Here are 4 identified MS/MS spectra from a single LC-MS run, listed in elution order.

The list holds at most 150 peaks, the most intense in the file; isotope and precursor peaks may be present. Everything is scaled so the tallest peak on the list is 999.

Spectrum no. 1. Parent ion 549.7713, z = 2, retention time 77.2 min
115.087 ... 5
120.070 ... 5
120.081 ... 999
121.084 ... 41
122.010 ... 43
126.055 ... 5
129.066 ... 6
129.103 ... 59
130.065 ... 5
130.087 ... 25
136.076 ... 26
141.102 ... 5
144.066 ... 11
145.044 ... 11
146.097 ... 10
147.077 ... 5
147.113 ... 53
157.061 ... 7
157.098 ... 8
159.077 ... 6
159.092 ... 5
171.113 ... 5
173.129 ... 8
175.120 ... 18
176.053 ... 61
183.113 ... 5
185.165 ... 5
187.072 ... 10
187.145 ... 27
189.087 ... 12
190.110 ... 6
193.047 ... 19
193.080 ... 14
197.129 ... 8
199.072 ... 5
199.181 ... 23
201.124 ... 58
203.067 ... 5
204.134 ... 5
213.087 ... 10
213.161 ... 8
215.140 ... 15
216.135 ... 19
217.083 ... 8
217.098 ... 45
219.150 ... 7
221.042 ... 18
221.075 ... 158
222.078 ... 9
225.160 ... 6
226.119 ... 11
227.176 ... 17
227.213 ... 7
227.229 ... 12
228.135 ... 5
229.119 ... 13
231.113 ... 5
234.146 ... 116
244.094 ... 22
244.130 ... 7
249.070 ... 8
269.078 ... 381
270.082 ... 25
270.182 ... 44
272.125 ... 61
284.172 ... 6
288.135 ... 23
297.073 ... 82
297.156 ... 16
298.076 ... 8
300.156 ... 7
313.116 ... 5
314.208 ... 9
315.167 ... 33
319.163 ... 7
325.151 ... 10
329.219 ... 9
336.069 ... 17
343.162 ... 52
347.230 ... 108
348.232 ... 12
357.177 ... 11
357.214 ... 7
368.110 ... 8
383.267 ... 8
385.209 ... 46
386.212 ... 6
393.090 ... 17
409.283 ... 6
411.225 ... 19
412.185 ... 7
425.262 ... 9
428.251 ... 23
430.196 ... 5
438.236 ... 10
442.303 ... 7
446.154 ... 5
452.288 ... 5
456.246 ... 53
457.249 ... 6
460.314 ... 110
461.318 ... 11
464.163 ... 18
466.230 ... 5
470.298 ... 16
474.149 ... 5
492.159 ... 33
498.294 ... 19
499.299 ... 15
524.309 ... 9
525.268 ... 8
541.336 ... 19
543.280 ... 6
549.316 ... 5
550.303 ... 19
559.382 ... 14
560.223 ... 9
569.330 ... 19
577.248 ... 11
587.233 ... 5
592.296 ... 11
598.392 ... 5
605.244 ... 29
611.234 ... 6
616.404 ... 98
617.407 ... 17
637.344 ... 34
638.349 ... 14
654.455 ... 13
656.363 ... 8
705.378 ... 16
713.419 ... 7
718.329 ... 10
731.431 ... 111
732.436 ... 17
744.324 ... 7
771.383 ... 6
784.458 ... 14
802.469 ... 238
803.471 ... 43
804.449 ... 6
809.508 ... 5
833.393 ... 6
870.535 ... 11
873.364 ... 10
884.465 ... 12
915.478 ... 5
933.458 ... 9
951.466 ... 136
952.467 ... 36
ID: FC[+45.9877]ADGVLLSK (90%)
Annotation:
y1	147.113
y2	234.146
y3	347.230
y4	460.314
y5	559.382
y6	616.404
y7	731.431
y8	802.469
y9	951.466
b2	297.073
b3	368.110
y1-18	129.103
y1-17	130.087
y2-18	216.135
y3-18	329.219
y4-18	442.303
y6-18	598.392
y7-18	713.419
y7-18(2+)	357.214
y8-18	784.458
y9-18	933.458
a2	269.078
internal GV	157.098
internal AD-28	159.077
internal LS-28	173.129
internal LS-18	183.113
internal VL-28	185.165
internal AD	187.072
internal C[+45.9877]A-28	193.047
internal LL-28	199.181
internal LS	201.124
internal VL	213.161
internal C[+45.9877]A	221.042
internal LL	227.176
internal ADG	244.094
internal GVL	270.182
internal DGV	272.125
internal LLS	314.208
internal C[+45.9877]AD	336.069
internal ADGV	343.162
internal GVLL	383.267
internal DGVL	385.209
internal C[+45.9877]ADG	393.090
imm(F)	120.081
imm(F)+i	121.084
a2+i	270.082
b2+i	298.076
y3+i	348.232
internal DGVL+i	386.212
y4+i	461.318
y6+i	617.407
y7+i	732.436
y8+i	803.471
y9+i	952.467

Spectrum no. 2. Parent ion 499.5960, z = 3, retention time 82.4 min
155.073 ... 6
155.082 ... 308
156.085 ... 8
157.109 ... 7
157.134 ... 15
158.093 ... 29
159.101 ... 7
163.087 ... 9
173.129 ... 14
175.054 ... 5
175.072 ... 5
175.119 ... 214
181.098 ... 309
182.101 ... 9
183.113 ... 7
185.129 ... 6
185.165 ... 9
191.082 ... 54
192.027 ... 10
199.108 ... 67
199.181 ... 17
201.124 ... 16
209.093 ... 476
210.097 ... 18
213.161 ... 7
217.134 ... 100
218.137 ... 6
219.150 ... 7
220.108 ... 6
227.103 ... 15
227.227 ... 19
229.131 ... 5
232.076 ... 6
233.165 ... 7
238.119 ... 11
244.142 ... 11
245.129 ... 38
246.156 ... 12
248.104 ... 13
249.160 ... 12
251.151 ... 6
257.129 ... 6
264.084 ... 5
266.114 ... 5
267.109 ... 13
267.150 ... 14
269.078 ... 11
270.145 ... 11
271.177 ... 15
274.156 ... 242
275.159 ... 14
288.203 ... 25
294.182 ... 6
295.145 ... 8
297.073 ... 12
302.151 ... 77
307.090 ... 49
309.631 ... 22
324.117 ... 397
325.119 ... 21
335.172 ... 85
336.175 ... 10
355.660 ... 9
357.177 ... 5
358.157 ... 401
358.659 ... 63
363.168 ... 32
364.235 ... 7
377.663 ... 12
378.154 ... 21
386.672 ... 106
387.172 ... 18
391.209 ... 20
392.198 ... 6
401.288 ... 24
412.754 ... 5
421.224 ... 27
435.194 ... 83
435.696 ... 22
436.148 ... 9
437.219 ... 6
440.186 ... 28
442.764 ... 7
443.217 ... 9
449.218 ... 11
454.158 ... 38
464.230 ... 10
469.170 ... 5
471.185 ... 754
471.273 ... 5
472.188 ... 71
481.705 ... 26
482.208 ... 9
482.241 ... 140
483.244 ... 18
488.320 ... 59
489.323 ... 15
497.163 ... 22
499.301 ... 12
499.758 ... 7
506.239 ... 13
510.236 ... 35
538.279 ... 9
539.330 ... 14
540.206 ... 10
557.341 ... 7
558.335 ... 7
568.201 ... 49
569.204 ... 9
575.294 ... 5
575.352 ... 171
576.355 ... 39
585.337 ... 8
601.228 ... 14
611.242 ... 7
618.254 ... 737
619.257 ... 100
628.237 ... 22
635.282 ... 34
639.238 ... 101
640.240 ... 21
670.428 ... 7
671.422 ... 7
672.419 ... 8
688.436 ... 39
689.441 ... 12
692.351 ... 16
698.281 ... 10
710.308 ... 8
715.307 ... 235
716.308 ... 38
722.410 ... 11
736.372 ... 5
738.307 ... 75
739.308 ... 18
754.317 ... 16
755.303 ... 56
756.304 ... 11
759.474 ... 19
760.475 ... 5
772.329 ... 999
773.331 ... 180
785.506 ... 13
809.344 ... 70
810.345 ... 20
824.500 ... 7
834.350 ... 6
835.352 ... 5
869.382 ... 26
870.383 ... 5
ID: DDEHAAVALSSLIR (90%)
Annotation:
y1	175.119
y2	288.203
y3	401.288
y4	488.320
y5	575.352
y6	688.436
y7	759.474
b4	497.163
b5	568.201
b6	639.238
b7	738.307
b8	809.344
y1-18	157.109
y1-17	158.093
y2-17	271.177
y5-18	557.341
y6-18	670.428
a4	469.170
a5	540.206
a6	611.242
a7	710.308
y4+i	489.323
b5+i	569.204
y5+i	576.355
b6+i	640.240
y6+i	689.441
b7+i	739.308
y7+i	760.475
b8+i	810.345

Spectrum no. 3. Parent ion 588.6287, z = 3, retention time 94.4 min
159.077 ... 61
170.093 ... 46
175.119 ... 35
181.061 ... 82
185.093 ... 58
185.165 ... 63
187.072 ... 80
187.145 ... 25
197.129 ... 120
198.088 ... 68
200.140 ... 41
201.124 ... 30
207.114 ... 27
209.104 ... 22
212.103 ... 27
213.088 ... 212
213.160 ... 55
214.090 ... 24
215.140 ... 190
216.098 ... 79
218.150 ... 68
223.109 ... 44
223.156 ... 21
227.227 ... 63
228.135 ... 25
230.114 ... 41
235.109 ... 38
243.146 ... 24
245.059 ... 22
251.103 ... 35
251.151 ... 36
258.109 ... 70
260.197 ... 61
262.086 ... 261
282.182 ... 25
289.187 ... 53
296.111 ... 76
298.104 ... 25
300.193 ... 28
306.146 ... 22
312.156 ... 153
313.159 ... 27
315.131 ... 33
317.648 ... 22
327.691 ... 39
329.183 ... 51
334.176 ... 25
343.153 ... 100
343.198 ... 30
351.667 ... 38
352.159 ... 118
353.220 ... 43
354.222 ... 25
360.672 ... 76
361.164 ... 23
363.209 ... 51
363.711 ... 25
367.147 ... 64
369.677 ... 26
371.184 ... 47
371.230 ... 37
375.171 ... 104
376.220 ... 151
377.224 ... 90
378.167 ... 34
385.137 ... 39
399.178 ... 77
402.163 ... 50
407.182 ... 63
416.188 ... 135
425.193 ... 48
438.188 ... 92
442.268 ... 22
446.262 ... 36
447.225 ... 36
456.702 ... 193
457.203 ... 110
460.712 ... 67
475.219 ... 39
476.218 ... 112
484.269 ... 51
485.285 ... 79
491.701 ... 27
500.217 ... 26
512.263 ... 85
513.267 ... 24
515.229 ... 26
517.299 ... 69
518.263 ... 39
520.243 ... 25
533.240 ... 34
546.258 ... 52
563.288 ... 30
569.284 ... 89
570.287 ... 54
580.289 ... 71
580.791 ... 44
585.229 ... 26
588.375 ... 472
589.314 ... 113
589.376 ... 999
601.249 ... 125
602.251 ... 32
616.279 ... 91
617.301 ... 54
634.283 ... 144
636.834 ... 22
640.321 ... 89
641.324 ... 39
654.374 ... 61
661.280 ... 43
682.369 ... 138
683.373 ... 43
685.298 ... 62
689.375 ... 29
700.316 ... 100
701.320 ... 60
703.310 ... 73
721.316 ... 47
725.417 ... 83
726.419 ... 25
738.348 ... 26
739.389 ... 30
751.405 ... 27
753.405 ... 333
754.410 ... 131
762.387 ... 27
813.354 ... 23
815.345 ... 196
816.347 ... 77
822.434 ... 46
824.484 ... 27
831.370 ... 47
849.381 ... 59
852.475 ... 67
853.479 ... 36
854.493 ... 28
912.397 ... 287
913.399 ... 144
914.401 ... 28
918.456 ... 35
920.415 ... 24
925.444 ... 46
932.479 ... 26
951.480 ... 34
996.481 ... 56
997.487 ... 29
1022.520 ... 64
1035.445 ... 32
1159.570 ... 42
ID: GFGHIGIAVPDVYAAC[+45.9877]K (90%)
Annotation:
y2	296.111
y3	367.147
y4	438.188
y5	601.249
y6	700.316
y7	815.345
y8	912.397
y8(2+)	456.702
b4	399.178
b5	512.263
b6	569.284
b7	682.369
b8	753.405
b9	852.475
y10-17(2+)	533.240
a4	371.184
a5	484.269
a7	654.374
a9	824.484
internal YAA	306.146
internal VPD	312.156
internal VYA	334.176
internal DVY	378.167
internal PDVY	475.219
internal PDVYA	546.258
internal VPD+i	313.159
y8(2+)+i	457.203
b5+i	513.267
b6+i	570.287
y5+i	602.251
b7+i	683.373
y6+i	701.320
b8+i	754.410
y7+i	816.347
b9+i	853.479
y8+i	913.399
y8+2i	914.401

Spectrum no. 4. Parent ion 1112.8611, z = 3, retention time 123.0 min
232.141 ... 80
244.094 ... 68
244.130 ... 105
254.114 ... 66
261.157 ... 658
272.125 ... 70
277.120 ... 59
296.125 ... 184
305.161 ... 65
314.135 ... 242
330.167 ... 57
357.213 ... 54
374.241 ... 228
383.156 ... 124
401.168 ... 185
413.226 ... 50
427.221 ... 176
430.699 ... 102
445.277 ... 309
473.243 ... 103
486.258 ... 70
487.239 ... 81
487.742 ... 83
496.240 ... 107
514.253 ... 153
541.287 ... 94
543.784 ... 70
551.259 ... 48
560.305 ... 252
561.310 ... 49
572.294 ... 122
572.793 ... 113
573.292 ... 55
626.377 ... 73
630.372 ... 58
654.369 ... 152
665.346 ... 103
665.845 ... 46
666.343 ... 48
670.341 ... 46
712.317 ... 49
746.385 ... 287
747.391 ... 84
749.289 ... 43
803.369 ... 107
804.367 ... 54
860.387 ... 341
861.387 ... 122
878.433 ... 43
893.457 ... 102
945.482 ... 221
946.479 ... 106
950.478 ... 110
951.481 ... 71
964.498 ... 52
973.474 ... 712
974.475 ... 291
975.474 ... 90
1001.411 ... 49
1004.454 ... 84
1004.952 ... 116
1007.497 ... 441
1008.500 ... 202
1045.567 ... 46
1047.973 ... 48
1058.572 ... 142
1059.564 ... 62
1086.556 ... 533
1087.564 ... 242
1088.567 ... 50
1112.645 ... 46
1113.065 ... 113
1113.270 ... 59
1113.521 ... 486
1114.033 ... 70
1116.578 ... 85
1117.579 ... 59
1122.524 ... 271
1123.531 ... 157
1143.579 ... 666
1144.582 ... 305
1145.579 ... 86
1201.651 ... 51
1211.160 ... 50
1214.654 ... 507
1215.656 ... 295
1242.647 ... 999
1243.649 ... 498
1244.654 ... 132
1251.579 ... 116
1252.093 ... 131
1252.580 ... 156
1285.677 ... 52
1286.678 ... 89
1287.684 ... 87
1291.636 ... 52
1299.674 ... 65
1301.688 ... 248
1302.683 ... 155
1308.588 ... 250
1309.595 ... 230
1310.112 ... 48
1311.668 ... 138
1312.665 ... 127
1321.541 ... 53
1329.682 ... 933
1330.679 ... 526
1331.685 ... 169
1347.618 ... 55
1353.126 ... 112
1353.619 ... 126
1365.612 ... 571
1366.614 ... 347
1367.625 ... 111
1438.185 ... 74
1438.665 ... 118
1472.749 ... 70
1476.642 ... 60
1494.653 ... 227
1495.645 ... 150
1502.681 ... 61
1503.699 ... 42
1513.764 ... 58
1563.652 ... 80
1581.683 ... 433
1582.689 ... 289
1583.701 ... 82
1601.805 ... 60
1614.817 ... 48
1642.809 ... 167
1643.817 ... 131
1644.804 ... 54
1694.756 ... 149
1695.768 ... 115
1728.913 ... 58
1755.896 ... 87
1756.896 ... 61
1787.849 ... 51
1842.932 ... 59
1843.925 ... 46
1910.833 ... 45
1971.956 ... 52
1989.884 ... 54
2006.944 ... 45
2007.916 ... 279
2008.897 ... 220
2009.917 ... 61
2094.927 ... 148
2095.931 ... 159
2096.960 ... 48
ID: RGAQQLC[+45.9877]GILGVSPSELSEGGEDGGFWDALGGK (90%)
Annotation:
y3	261.157
y4	374.241
y5	445.277
y6	560.305
y7	746.385
y8	893.457
y9	950.478
y10	1007.497
y11	1122.524
y12	1251.579
y13	1308.588
y14	1365.612
y15	1494.653
y16	1581.683
y17	1694.756
y19	1910.833
y20	2007.916
y20(2+)	1004.454
y21	2094.927
y21(2+)	1047.973
b4	413.226
b5	541.287
b6	654.369
b7	803.369
b8	860.387
b8(2+)	430.699
b9	973.474
b9(2+)	487.239
b10	1086.556
b10(2+)	543.784
b11	1143.579
b11(2+)	572.294
b12	1242.647
b13	1329.682
b13(2+)	665.346
b15	1513.764
b16	1642.809
b17	1755.896
b18	1842.932
b19	1971.956
y3-17	244.130
y4-17	357.213
y15-18	1476.642
y20-18	1989.884
b13-18	1311.668
a6	626.377
a9	945.482
a12	1214.654
a13	1301.688
a16	1614.817
internal EGG	244.094
internal SPS-18	254.114
internal SPS	272.125
internal PSE-18	296.125
internal PSE	314.135
internal SEL	330.167
internal SPSE	401.168
internal PSEL	427.221
internal PSELS	514.253
b9(2+)+i	487.742
y6+i	561.310
b11(2+)+i	572.793
b11(2+)+2i	573.292
b13(2+)+i	665.845
b13(2+)+2i	666.343
y7+i	747.391
b7+i	804.367
b8+i	861.387
a9+i	946.479
y9+i	951.481
b9+i	974.475
b9+2i	975.474
y20(2+)+i	1004.952
y10+i	1008.500
b10+i	1087.564
b10+2i	1088.567
y11+i	1123.531
b11+i	1144.582
b11+2i	1145.579
a12+i	1215.656
b12+i	1243.649
b12+2i	1244.654
y12+i	1252.580
a13+i	1302.683
y13+i	1309.595
b13-18+i	1312.665
b13+i	1330.679
b13+2i	1331.685
y14+i	1366.614
y14+2i	1367.625
y15+i	1495.645
y16+i	1582.689
y16+2i	1583.701
b16+i	1643.817
y17+i	1695.768
b17+i	1756.896
b18+i	1843.925
y21+i	2095.931

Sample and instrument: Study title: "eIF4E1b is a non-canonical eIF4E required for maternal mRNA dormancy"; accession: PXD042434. Sampled organism(s): Danio rerio. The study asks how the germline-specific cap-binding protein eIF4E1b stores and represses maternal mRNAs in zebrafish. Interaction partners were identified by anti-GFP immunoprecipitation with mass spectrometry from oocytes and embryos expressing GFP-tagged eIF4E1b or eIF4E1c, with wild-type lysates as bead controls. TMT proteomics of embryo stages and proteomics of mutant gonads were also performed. Proteolysis was carried out with trypsin. The peptide ions were fragmented by HCD.